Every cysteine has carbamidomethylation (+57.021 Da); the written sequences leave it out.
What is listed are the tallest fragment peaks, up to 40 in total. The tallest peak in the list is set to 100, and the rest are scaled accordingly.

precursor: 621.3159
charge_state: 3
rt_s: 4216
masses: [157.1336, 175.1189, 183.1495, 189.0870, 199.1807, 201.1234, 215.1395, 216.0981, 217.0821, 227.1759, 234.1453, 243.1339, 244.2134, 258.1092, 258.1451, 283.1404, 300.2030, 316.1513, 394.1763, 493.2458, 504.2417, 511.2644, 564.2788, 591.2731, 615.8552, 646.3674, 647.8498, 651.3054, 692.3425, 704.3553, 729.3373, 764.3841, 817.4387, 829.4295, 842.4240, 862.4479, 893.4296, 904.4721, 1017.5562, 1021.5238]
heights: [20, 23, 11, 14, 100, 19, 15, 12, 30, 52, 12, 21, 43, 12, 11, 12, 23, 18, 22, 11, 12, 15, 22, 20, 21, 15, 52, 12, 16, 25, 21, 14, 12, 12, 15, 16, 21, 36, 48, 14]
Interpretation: SEVLEQVSQGLQAVCSK
Match probability: 0.99
Mods: only the fixed ones; Molecular formula: C77H132N22O29S; Precursor mass error: +0.4 ppm; Share of listed intensity explained: 18%; Bonds covered: 8 of 16; Taxon: Entamoeba histolytica; Order not fixed by the main ion series: S1-E2, L4-Q9, G10-L11, S16-K17
Identified fragments:
- 234.1453: y2
- 394.1763: y3
- 493.2458: y4
- 564.2788: y5
- 692.3425: y6
- 862.4479: y8
- 217.0821: b2
- 316.1513: b3
- 189.0870: a2

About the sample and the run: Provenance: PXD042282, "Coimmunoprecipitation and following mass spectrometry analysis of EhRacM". Species of origin: Entamoeba histolytica HM-1:IMSS. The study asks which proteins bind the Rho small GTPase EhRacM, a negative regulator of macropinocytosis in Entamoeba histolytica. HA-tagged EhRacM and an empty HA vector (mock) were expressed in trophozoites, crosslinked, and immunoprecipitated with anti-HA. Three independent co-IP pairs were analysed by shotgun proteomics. Conditions of this sample: strain: HM-1:IMSS; material: trophozoites; genotype: HA-EhRacM overexpression; treatment: DSP crosslinking; medium: BIS medium; extract: anti-HA co-immunoprecipitation eluate. Peptides were produced with trypsin as the protease. The spectra were recorded on Orbitrap Fusion Lumos.